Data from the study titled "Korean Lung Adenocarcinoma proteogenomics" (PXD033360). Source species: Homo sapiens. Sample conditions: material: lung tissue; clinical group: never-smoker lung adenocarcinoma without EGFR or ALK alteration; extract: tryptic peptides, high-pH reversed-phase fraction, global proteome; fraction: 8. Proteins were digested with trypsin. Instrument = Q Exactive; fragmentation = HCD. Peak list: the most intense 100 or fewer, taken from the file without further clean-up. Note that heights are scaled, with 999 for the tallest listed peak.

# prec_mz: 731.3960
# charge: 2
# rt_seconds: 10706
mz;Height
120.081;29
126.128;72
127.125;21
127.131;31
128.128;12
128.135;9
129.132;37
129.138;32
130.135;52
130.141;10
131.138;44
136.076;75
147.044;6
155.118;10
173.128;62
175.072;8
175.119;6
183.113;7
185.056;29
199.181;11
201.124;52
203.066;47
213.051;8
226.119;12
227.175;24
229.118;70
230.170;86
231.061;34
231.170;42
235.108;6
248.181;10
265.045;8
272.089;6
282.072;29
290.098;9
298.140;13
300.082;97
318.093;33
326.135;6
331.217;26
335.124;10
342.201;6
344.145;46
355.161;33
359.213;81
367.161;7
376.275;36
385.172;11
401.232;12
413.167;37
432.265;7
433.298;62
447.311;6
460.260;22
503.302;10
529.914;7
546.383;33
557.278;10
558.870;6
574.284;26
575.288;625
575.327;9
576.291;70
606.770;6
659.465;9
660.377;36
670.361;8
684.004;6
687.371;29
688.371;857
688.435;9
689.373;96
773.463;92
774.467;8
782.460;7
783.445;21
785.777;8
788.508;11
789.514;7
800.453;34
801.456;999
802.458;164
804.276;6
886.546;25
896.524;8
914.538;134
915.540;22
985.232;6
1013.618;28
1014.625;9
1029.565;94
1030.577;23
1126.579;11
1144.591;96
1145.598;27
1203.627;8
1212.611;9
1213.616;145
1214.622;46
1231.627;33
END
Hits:
1) (tmt)-ETDLLLDDSLV - near certain
Modifications: a TMT 6/10/11-plex tag on the N-terminus | Theoretical neutral mass: 1460.7813 Da | Error: -2.6 ppm | Bond coverage: 9 of 10 | From protein: Peroxiredoxin-5, mitochondrial (PRDX5, P30044) | Termini: one end was not made by the enzyme | Residues the ladder does not order: L10-V11
Peak assignments:
- reporter ion, 126.128
- reporter ion, 127.125
- reporter ion, 127.131
- reporter ion, 128.128
- reporter ion, 128.135
- reporter ion, 129.132
- reporter ion, 129.138
- reporter ion, 130.135
- reporter ion, 130.141
- reporter ion, 131.138
- internal-SL-CO, 173.128
- internal-DS-CO, 175.072
- internal-SL-H2O, 183.113
- internal-DS-H2O, 185.056
- internal-LL-CO, 199.181
- internal-SL, 201.124
- internal-DS, 203.066
- internal-LL, 227.175
- internal-DL, 229.118
- intact tag, 230.170
- internal-DD, 231.061
- y2, 231.170
- internal-DDS-H2O, 300.082
- internal-DDS, 318.093
- a1, 331.217
- internal-DLL, 342.201
- internal-LDD, 344.145
- b1, 359.213
- a2, 432.265
- b2, 460.260
- b3-H2O, 557.278
- b3, 575.288
- b3 M+1, 576.291
- a4, 660.377
- b4-H2O, 670.361
- b4, 688.371
- b4 M+1, 689.373
- a5, 773.463
- a5 M+1, 774.467
- b5-H2O, 783.445
- b5, 801.456
- b5 M+1, 802.458
- a6, 886.546
- b6-H2O, 896.524
- b6, 914.538
- b6 M+1, 915.540
- b7, 1029.565
- b7 M+1, 1030.577
- b8-H2O, 1126.579
- b8, 1144.591
- b8 M+1, 1145.598
- a9, 1203.627
- b9-H2O, 1213.616
- b9-H2O M+1, 1214.622
- b9, 1231.627